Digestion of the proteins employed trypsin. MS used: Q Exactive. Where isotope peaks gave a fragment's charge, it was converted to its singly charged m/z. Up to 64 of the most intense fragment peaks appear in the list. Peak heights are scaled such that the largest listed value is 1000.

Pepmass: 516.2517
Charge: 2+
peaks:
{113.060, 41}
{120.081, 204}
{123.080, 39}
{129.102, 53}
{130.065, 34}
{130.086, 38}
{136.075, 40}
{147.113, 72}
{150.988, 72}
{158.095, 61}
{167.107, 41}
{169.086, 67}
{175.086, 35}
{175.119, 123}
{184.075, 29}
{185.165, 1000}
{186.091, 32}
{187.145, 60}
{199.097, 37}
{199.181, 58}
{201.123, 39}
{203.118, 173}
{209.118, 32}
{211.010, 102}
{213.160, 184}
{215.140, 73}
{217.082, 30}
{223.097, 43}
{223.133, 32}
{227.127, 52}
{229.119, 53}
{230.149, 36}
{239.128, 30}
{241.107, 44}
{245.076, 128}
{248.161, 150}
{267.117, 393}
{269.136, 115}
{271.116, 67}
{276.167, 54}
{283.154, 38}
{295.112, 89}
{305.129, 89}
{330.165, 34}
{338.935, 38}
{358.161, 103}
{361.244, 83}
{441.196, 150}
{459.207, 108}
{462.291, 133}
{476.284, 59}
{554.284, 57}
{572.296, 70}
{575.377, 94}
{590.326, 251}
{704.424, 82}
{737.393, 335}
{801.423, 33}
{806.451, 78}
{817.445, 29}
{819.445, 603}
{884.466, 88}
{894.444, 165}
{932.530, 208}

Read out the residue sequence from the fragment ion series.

Converting the precursor at m/z 516.2517 (2+) to neutral mass gives 1030.489 Da.

y-ion ladder, read starting at the C-terminus, from H2O plus a proton (19.018):
y1 175.119: +156.101 = R
y2 276.167: +101.048 = T
y4 476.284: +200.117 = a gap that may be L/I + S, or T + V (this step gives no order)
y5 590.326: +114.042 = N
y6 737.393: +147.067 = F
y7 884.466: +147.073 = F
End of the y ladder to MH+: 147.03 = M(+15.99)

Putting the steps together: M[Oxidation]FFN[200.117]TR. This is not a full sequence.

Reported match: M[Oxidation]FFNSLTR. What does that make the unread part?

200.117 = SL (calculated 200.116)
Peptide mass: 1030.491 Da (calculated).

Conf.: high
Assignments:
* 267.117 = a2
* 737.393 = y6
* 590.326 = y5
* 120.081 = imm(F)
* 175.119 = y1
* 295.112 = b2
* 884.466 = y7
* 158.095 = y1-17
* 476.284 = y4
* 276.167 = y2